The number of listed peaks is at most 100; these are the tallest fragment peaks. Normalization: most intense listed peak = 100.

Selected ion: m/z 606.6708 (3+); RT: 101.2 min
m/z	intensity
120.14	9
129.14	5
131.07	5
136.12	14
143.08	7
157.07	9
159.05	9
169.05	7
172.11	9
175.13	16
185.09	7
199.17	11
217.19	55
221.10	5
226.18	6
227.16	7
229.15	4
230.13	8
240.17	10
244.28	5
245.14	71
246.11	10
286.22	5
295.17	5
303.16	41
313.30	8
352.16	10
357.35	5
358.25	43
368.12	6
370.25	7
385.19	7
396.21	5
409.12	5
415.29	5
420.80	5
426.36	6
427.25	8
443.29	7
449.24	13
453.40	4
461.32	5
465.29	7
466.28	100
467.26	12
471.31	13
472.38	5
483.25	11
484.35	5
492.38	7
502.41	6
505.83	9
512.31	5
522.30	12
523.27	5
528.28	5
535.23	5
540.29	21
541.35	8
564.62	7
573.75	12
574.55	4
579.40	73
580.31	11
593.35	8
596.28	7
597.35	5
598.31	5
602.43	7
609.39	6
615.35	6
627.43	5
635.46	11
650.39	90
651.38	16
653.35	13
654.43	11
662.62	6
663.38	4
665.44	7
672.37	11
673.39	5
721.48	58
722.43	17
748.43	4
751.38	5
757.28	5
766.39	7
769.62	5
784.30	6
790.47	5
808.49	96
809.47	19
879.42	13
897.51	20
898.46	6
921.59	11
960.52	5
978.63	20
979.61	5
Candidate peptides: {"MLILGSGPAGLSAAIYGAR": "99%"}
PTMs: none | Molecular formula: C81H136N22O23S | Theoretical neutral mass: 1816.9869 Da | Intensity explained: 70% | Observed mass: 1816.991 Da | Residues whose order the peaks leave open: M1-L2, P8-A9, G17-A18
Matched peaks: 175.13 [y1 +R]; 303.16 [y3 +GA]; 466.28 [y4 +Y]; 579.40 [y5 +I]; 650.39 [y6 +A]; 721.48 [y7 +A]; 808.49 [y8 +S]; 921.59 [y9 +L]; 461.32 [y9++]; 978.63 [y10 +G]; 573.75 [y12++ +PA]; 602.43 [y13++ +G]; 245.14 [b2 +ML]; 358.25 [b3 +I]; 471.31 [b4 +L]; 528.28 [b5 +G]; 615.35 [b6 +S]; 672.37 [b7 +G]; 420.80 [b9++ +PA]; 897.51 [b10 +G]; 505.83 [b11++ +L]; 157.07 [y1-H2O]; 229.15 [y2-NH3]; 286.22 [y3-NH3]; 790.47 [y8-H2O]; 593.35 [y13-H2O++]; 227.16 [b2-H2O]; 540.29 [b12-H2O++]; 217.19 [a2]; 449.24 [b10++ or y4-NH3]; 136.12 [immonium Y]; 467.26 [y4 13C]; 472.38 [b4 13C]; 580.31 [y5 13C]; 651.38 [y6 13C]; 673.39 [b7 13C]; 722.43 [y7 13C]; 809.47 [y8 13C]; 898.46 [b10 13C]; 979.61 [y10 13C]

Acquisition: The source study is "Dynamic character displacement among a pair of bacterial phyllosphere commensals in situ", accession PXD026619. The study's record names Rhizobium sp. Leaf68 and Sphingomonas sp. Leaf257. Cell pellets lysed in urea with sonication, reduced, alkylated, trypsin digested, C18 desalted; analysed by nanoUPLC on Orbitrap Fusion Tribrid, 3% ACN/0.1% FA resolubilization. Peptides were produced with trypsin as the protease. Instrument: Orbitrap Fusion (fragmentation by HCD). Fragments were measured at unit resolution, so match them within 0.5 m/z.